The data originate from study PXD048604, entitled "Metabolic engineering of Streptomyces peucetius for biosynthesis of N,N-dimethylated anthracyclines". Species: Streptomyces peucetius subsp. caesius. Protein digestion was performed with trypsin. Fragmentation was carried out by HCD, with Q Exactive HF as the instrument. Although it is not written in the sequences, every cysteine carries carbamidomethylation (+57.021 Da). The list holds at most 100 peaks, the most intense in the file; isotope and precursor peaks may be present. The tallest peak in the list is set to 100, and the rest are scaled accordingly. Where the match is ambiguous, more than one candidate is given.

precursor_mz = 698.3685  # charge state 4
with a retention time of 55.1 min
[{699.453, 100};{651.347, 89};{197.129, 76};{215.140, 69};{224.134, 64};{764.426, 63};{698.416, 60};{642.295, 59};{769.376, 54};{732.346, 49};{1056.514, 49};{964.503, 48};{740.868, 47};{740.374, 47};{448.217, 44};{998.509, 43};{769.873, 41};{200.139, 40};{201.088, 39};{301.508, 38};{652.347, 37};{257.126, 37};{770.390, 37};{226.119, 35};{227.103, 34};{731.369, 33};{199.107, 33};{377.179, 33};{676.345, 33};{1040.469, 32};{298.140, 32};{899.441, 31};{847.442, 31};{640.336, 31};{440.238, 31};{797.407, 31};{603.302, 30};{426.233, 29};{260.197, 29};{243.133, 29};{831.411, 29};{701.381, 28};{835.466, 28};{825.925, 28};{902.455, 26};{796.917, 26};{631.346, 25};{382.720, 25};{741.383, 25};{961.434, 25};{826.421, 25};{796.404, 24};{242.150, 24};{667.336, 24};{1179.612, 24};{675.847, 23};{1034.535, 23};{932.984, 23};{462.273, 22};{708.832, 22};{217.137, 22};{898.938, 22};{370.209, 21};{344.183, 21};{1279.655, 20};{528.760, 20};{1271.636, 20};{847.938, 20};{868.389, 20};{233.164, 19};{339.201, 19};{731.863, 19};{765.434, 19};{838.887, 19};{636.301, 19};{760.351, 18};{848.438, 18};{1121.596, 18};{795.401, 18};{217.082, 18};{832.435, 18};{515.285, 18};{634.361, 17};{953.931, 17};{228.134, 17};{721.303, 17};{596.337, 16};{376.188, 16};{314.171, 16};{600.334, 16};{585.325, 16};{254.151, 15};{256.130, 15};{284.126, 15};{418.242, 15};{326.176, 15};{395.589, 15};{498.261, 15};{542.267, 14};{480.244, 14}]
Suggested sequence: AKTVDVSPEAVTIEATGSSDKLEAMLK
Reliability: 99%
Modifications: none | Formula: C119H204N30O44S | Calculated mass: 2789.4368 Da | Error: +2.9 ppm | Protein's organism: Streptomyces peucetius
Marked peaks: b2 200.14, y2 260.20, y4 462.27, b5-NH3 498.26, b5 515.29, b6-H2O 596.34, y12²⁺ 640.34, y13-NH3²⁺ 667.34, y13²⁺ 675.85, y13²⁺ iso1 676.35, b7 701.38, y14-H2O²⁺ 731.37, y14²⁺ 740.37, y15²⁺ 796.92, y16²⁺ 847.44, y16²⁺ iso1 847.94, y16²⁺ iso2 848.44, b10 998.51, y9 1034.54, y10 1121.60, y12 1279.66